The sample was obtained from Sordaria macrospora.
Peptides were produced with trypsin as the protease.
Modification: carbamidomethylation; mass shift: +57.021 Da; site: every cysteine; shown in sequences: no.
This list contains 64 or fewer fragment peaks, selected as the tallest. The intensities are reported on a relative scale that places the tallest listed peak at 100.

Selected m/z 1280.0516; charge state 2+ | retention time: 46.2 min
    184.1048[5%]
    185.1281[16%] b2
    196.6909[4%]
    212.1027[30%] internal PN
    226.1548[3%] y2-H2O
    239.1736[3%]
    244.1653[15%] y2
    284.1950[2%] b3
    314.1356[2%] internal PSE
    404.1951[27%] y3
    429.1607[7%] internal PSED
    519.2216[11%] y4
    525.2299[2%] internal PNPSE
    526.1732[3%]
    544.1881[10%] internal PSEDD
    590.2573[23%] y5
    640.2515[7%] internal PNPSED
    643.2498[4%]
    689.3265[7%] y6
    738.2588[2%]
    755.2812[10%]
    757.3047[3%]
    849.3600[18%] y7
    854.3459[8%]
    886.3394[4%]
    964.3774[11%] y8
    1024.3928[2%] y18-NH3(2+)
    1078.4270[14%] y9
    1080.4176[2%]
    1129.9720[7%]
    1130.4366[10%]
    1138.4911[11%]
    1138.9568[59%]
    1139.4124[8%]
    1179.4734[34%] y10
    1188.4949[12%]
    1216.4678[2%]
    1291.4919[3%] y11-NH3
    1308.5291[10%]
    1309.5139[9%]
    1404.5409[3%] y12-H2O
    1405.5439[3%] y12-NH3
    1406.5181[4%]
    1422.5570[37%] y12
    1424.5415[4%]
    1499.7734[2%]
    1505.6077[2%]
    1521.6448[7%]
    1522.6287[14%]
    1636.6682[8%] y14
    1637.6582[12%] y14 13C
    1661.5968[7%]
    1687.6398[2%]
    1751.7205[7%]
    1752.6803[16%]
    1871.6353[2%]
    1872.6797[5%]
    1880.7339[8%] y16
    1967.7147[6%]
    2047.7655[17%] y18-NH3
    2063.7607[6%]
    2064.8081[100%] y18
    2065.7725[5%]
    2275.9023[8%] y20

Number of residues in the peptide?
Number of residues: 23.

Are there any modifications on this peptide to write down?
No modifications to list.

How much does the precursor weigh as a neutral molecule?
From (m/z − 1.00728) × 2 we get 2558.089 Da.

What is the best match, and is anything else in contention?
{"IAVPNPSEDDVNETNDCVADCPK": "99%"}